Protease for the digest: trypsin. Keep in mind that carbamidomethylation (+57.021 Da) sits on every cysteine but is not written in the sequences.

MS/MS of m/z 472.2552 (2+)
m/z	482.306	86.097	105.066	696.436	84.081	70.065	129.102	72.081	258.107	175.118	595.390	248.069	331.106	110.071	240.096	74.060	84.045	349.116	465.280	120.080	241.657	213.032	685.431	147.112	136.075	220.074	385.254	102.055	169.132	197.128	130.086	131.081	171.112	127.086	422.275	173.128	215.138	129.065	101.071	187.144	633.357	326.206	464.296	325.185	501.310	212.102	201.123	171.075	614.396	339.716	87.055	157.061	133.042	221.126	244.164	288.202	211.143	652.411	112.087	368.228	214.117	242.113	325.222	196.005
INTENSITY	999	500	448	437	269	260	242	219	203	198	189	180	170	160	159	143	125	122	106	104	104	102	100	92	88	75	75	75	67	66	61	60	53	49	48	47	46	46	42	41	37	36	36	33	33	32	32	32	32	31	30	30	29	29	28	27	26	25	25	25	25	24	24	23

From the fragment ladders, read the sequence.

The precursor's neutral mass is 942.496 Da, given m/z 472.2552 and charge 2+.

Start at 19.018 (water plus a proton) and follow the y series from the C-terminus:
y1 175.118: +156.100 = R
y2 288.202: +113.084 = L/I
y3 385.254: +97.052 = P
y4 482.306: +97.052 = P
y5 595.390: +113.084 = L/I
y6 696.436: +101.046 = T
Gap from the last y ion to MH+: 247.07 = a gap that could be C(+57.02) + S

b series, reading in from the N-terminus, initial value a proton (1.007):
b2 248.069: +247.062 = a gap that could be C(+57.02) + S
b3 349.116: +101.047 = T

Sequence with mass gaps: <247.062>TLPPLR. L is written for L/I.

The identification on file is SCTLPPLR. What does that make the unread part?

SC[Carbamidomethyl] weighs 247.063, for the gap of 247.062.
Calculated mass 942.496 Da; observed 942.496 Da.

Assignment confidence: 99%
Explained peaks: 70.065 immonium P, 74.060 immonium T, 86.097 immonium L/I, 112.087 immonium R-NH3, 133.042 immonium C(cam), 175.118 y1, 187.144 internal TL-CO, 197.128 internal TL-H2O, 211.143 internal LP, 215.138 internal TL, 220.074 a2, 241.657 y4++, 248.069 b2, 288.202 y2, 331.106 b3-H2O, 339.716 y6-H2O++, 349.116 b3, 368.228 y3-NH3, 385.254 y3, 464.296 y4-H2O, 465.280 y4-NH3, 482.306 y4, 595.390 y5, 696.436 y6